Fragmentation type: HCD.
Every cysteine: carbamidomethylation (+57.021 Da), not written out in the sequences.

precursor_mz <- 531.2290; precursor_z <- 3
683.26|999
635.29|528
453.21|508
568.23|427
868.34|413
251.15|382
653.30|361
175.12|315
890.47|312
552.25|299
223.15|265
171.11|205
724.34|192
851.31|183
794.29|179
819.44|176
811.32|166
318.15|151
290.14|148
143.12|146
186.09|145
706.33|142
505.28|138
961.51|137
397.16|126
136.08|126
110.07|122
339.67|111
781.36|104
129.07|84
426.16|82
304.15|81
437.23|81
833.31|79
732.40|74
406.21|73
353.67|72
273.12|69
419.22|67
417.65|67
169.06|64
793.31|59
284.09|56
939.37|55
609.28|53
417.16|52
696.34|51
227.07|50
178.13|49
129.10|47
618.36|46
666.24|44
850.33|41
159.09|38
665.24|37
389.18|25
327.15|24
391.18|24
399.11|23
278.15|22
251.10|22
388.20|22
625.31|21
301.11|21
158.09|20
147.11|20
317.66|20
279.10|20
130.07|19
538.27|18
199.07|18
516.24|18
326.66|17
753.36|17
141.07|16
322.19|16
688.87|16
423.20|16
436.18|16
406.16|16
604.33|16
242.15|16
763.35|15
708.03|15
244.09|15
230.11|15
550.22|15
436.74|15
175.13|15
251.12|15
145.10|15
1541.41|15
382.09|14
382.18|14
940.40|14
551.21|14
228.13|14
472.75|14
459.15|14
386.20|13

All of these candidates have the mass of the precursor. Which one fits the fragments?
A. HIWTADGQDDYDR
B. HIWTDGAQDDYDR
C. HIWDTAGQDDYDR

C.

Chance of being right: 99%
Peaks accounted for: 175.12 y1 +R, 290.14 y2 +D, 453.21 y3 +Y, 568.23 y4 +D, 683.26 y5 +D, 811.32 y6 +Q, 406.16 y6^2+, 868.34 y7 +G, 939.37 y8 +A, 251.15 b2 +HI, 437.23 b3 +W, 552.25 b4 +D, 653.30 b5 +T, 327.15 b5^2+, 724.34 b6 +A, 781.36 b7 +G, 391.18 b7^2+, 158.09 y1-17, 273.12 y2-17, 436.18 y3-17, 550.22 y4-18, 551.21 y4-17, 665.24 y5-18, 666.24 y5-17, 793.31 y6-18, 794.29 y6-17, 397.16 y6-18^2+, 850.33 y7-18, 851.31 y7-17, 426.16 y7-17^2+, 419.22 b3-18, 635.29 b5-18, 318.15 b5-18^2+, 706.33 b6-18, 353.67 b6-18^2+, 763.35 b7-18, 382.18 b7-18^2+, 223.15 a2, 625.31 a5, 696.34 a6, 753.36 a7, 129.07 internal-AG, 186.09 internal-GQ, 230.11 internal-TAG, 244.09 internal-QD, 251.10 internal-DY-28, 279.10 internal-DY, 301.11 internal-GQD, 516.24 internal-IWDT, 110.07 imm H, 136.08 imm Y, 159.09 imm W